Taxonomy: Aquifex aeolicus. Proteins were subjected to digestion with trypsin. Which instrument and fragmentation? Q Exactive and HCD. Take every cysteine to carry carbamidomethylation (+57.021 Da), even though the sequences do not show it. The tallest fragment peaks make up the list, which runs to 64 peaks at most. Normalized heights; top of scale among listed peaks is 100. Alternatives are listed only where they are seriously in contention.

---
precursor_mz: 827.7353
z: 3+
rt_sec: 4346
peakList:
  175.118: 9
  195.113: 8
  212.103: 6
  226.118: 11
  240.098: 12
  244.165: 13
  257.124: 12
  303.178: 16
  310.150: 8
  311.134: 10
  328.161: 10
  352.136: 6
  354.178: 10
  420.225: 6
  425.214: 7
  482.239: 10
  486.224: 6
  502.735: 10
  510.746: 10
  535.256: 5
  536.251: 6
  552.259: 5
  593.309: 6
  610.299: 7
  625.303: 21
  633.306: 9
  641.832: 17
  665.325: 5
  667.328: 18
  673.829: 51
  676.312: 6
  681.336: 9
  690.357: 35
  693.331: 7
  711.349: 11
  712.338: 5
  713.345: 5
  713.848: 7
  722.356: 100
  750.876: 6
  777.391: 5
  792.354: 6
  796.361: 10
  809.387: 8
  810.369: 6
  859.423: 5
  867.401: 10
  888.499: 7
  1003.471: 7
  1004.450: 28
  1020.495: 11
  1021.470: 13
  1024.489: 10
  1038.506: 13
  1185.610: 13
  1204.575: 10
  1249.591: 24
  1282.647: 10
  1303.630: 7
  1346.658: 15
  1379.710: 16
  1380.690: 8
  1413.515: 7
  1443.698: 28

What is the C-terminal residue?
The residue is arginine (R).

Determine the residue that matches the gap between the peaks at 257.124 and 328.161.
The observed gap, 71.037, agrees with the residue mass of alanine (A), 71.037.

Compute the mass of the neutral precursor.
Take the m/z, subtract 1.00728, multiply what remains by 3, and you get 2480.184 Da.

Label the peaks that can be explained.
175.118 -> y1+, 667.328 -> y5+, 1024.489 -> y8+, 1249.591 -> y10+, 625.303 -> y10++, 1346.658 -> y11+, 673.829 -> y11++, 1443.698 -> y12+, 722.356 -> y12++, 257.124 -> b2+, 328.161 -> b3+, 425.214 -> b4+, 681.336 -> b6+, 809.387 -> b7+, 1038.506 -> b9+, 552.259 -> y4-H2O+, 1282.647 -> y11-CH4SO+, 641.832 -> y11-CH4SO++, 665.325 -> y11-NH3++, 1379.710 -> y12-CH4SO+, 690.357 -> y12-CH4SO++, 713.345 -> y12-H2O++, 713.848 -> y12-NH3++, 240.098 -> b2-NH3+, 310.150 -> b3-H2O+, 311.134 -> b3-NH3+, 535.256 -> b5-H2O+, 536.251 -> b5-NH3+, 792.354 -> b7-NH3+, 1020.495 -> b9-H2O+, 1021.470 -> b9-NH3+, 195.113 -> PP internal, 226.118 -> PQ internal, 354.178 -> PQQ internal, 420.225 -> PPPQ internal, 482.239 -> PQQQ internal

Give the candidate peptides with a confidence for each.
1) QQAPQQQQTPPPQTQQPM[Oxidation]FTR (prob. 0.99)

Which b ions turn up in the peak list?
b2, b3, b4, b6, b7 and b9.

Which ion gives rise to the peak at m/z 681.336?
mz=681.336; ion=b6+; description=the first 6 residues (QQAPQQ), charge 1+

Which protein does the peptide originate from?
Iron-sulfur cluster carrier protein (mrp, O66946), residues 85 to 105.

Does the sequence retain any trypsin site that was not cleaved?
None present.